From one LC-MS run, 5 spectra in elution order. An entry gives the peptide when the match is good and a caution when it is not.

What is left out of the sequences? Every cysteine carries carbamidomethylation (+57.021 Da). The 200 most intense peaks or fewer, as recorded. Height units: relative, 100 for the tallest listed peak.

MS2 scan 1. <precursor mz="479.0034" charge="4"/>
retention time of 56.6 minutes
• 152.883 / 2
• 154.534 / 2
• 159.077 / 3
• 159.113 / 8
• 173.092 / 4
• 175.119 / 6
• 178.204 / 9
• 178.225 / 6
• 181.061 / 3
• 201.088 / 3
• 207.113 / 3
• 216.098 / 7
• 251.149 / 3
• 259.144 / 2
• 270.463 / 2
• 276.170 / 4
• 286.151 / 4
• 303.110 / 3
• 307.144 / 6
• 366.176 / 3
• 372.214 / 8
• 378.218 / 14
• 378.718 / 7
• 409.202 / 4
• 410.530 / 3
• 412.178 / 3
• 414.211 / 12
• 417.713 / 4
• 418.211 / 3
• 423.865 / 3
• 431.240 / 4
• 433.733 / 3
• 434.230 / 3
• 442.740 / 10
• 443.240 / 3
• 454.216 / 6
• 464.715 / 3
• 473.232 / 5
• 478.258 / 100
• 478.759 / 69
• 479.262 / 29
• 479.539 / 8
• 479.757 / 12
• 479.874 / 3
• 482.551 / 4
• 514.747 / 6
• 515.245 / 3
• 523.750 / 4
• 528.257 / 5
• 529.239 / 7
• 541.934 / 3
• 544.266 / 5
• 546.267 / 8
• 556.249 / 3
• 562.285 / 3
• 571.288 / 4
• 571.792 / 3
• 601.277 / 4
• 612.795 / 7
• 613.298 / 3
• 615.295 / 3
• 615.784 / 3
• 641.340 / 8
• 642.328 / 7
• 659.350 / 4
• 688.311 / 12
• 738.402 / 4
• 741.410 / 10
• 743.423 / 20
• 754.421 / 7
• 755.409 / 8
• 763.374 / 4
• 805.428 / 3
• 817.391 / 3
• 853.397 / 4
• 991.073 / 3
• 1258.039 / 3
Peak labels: nothing assigned
ID: no reliable match

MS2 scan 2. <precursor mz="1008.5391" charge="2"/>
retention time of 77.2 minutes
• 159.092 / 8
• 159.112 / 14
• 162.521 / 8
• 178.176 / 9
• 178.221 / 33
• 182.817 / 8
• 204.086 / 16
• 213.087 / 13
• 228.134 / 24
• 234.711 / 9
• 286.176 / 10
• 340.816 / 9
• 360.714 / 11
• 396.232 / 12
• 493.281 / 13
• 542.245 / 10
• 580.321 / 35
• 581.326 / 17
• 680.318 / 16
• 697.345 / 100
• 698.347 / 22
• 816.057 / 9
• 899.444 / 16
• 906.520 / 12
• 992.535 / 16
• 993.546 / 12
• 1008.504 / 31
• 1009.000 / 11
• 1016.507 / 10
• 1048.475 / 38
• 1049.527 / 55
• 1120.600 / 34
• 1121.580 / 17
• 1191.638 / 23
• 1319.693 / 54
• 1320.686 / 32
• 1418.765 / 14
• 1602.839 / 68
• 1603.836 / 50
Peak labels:
| m/z | ion |
|---|---|
| 159.112 | a2 |
| 228.134 | VQ internal |
| 286.176 | b3 |
| 396.232 | b4-H2O |
| 493.281 | b5-H2O |
| 580.321 | b6-H2O |
| 581.326 | b6-H2O+i |
| 680.318 | y6-NH3 |
| 697.345 | y6 |
| 698.347 | y6+i |
| 992.535 | y9 |
| 993.546 | y9+i |
| 1120.600 | y11 |
| 1121.580 | b13 |
| 1191.638 | y12 |
| 1319.693 | y14 |
| 1320.686 | y14+i |
| 1418.765 | y15 |
| 1602.839 | y17 |
| 1603.836 | y17+i |
ID: SVVQPSVGAAAGPVVPPCPGR(me) (confidence 0.35); or anything else (confidence 0.65)

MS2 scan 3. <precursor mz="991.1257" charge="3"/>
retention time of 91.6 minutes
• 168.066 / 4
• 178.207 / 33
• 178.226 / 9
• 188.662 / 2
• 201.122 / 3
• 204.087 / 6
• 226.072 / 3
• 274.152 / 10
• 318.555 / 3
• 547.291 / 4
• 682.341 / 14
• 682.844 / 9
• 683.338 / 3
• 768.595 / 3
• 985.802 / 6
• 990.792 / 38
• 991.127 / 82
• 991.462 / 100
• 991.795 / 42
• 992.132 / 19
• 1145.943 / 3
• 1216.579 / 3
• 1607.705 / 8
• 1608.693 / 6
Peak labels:
| m/z | ion |
|---|---|
| 274.152 | y4^2 |
| 547.291 | y4 |
| 682.341 | y12^2 |
| 682.844 | y12^2+i |
| 990.792 | precursor^3 |
| 991.127 | precursor^3+i |
| 991.462 | precursor^3+2i |
| 991.795 | precursor^3+3i |
| 1607.705 | b14 |
ID: SSWSMREANVACLDLGFQQGADSERR picked at isotope +1 (confidence 0.60); or anything else (confidence 0.40)

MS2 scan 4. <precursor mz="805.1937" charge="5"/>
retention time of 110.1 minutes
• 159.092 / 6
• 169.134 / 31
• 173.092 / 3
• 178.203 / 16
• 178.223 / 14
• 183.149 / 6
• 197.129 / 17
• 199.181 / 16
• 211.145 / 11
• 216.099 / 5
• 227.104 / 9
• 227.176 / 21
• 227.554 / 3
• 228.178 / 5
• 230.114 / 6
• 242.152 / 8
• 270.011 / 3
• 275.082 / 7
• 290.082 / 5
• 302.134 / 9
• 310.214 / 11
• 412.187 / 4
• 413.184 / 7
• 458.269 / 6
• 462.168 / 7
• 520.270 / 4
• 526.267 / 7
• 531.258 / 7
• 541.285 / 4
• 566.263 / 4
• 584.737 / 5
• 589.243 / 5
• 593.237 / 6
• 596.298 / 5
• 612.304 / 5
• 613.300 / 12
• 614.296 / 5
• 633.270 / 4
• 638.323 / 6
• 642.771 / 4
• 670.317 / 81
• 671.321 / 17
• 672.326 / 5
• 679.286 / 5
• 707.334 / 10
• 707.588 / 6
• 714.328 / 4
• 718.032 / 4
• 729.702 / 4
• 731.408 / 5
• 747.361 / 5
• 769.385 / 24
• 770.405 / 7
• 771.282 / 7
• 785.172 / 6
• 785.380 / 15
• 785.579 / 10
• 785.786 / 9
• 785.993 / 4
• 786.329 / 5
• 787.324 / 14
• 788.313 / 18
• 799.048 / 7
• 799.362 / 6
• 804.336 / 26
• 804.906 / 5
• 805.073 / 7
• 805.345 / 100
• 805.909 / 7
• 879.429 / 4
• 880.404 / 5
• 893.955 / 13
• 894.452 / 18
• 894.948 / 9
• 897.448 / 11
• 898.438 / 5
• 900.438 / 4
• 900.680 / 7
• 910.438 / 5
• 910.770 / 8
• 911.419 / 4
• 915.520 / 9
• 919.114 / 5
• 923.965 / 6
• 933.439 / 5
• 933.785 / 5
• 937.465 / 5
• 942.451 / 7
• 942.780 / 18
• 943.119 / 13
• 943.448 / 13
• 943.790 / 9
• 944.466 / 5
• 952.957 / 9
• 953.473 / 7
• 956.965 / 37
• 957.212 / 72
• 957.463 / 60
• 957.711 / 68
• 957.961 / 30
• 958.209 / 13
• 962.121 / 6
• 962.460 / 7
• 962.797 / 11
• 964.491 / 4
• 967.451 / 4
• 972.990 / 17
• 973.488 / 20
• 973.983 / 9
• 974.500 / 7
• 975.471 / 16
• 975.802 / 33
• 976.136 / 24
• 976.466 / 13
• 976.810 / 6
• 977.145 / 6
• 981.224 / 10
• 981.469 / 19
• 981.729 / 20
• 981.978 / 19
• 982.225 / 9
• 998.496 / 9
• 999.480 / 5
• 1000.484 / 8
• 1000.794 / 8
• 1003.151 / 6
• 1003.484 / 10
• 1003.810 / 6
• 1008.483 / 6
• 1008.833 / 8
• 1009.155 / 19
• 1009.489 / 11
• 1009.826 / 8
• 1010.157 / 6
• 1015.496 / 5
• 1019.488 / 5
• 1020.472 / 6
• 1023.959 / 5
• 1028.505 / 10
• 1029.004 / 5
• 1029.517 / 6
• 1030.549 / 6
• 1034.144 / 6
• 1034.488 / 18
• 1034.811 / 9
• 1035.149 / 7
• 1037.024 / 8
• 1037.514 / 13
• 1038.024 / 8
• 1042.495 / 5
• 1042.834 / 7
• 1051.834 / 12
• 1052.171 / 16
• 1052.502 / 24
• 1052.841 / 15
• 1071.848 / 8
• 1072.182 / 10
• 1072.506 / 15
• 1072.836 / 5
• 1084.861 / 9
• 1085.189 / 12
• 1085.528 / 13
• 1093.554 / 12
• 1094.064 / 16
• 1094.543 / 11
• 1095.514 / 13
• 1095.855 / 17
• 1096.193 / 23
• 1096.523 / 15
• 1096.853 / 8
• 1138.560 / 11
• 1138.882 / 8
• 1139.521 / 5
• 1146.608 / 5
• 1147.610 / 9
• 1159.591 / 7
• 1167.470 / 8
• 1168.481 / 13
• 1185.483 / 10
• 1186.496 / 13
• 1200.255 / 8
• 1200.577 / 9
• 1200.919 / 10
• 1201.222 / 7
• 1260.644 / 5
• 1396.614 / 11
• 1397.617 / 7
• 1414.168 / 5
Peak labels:
| m/z | ion |
|---|---|
| 159.092 | imm(W) |
| 169.134 | a2 |
| 197.129 | b2 |
| 413.184 | PEW internal |
| 526.267 | y4 |
| 613.300 | y5 |
| 670.317 | y6 |
| 671.321 | y6+i |
| 672.326 | y6+2i |
| 769.385 | y7 |
| 879.429 | y8-H2O |
| 880.404 | y8-NH3 |
| 894.452 | b23^3 |
| 897.448 | y8 |
| 910.438 | y17-NH3^2 |
| 962.121 | y25^3 |
| 962.460 | y25^3+i |
| 962.797 | y25^3+2i |
| 975.471 | y18^2 |
| 981.469 | y9-NH3 |
| 998.496 | y9 |
| 1000.484 | y26^3 |
| 1008.483 | b26^3 |
| 1034.144 | y27^3 |
| 1034.488 | y27^3+i |
| 1071.848 | y28^3 |
| 1072.182 | y28^3+i |
| 1084.861 | b28^3 |
| 1085.189 | b28^3+i |
| 1085.528 | b28^3+2i |
| 1095.514 | y29^3 |
| 1095.855 | y29^3+i |
| 1096.193 | y29^3+2i |
| 1096.523 | y29^3+3i |
| 1200.255 | y31^3 |
ID: VPPEWKALTDMQQMRMELERPGGNEVTQVGSTSYR picked at isotope +1 (confidence 0.85); or anything else (confidence 0.15)
Intensity explained: 23%

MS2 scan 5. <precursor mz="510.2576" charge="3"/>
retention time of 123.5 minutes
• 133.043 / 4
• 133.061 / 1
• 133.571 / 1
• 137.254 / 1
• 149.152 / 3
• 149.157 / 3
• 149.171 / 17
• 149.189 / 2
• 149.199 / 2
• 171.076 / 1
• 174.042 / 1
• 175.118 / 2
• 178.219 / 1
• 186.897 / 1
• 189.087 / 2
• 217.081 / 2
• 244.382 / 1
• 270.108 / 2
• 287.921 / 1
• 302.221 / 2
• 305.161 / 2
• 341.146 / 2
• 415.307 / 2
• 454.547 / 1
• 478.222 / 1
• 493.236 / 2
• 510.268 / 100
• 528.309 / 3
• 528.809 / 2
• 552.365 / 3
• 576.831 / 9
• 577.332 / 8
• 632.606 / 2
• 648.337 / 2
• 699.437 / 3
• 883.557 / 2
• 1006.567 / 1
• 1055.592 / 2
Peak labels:
| m/z | ion |
|---|---|
| 133.043 | imm(C(cam)) |
| 189.087 | a2 |
| 217.081 | b2 |
| 270.108 | PGD internal |
| 302.221 | y2 |
| 341.146 | PGDA internal |
| 415.307 | y3 |
| 528.309 | y9^2 |
| 528.809 | y9^2+i |
| 552.365 | y4 |
| 576.831 | y10^2 |
| 577.332 | y10^2+i |
| 648.337 | y11-NH3^2 |
| 699.437 | y5 |
| 883.557 | y7 |
| 1055.592 | y9 |
ID: TDCPGDALFHLLR(me) (confidence 0.60); or anything else (confidence 0.40)

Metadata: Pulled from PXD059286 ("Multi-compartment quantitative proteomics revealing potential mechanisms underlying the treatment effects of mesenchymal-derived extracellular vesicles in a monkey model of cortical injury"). In terms of species, the sample is from Macaca mulatta. Sample conditions: material: depleted plasma; health: cortical injury of primary motor cortex; time: 14 days after injury (before second infusion). Proteins were cut into peptides with trypsin. Instrument: Orbitrap Fusion Lumos; fragmentation: HCD.